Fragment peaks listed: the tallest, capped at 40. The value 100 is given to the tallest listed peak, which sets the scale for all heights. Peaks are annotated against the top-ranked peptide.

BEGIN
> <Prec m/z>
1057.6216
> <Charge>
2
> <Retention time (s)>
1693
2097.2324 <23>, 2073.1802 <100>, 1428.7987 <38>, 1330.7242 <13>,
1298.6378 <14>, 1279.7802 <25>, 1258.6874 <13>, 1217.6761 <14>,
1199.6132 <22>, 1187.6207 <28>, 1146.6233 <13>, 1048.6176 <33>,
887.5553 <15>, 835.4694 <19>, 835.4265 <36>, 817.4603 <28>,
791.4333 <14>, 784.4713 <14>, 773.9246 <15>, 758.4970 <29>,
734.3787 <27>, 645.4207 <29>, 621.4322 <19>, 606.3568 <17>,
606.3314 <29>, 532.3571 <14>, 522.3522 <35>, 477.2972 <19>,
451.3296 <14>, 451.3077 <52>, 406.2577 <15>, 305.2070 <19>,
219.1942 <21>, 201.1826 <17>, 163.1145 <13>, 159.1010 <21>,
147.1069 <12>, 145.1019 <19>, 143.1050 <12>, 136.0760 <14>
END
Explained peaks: {"451.3077": "y1", "522.3522": "y2", "621.4322": "y3", "784.4713": "y4", "1279.7802": "y9", "406.2577": "b1", "477.2972": "b2", "606.3314": "b3", "835.4265": "b5", "1146.6233": "b8", "1217.6761": "b9", "1330.7242": "b10", "1048.6176": "p-H2O^2", "136.0760": "immonium Y"}
Possible peptides:
1. (+304.21)-TAEQTPLTALYVAK(+304.21) (prob. 0.99)
Formula: C82[13C]14H160N22[15N]2O28
Calculated monoisotopic mass: 2113.2244 Da
Bond coverage: 10 of 13
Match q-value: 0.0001
Protein match: aldehyde dehydrogenase (NAD(+)) (Ahy_B01g054897, A0A445AUI1)
Residues: 232-245
Protein's organism: Arachis hypogaea

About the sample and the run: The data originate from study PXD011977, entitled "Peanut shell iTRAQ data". The sample comes from Arachis hypogaea. Experimental condition: run type: fraction series; material: shell; extract: high-pH reversed-phase peptide fraction; itraq channels: mixed treatment conditions. Digestion was done with trypsin. Acquired on TripleTOF 5600.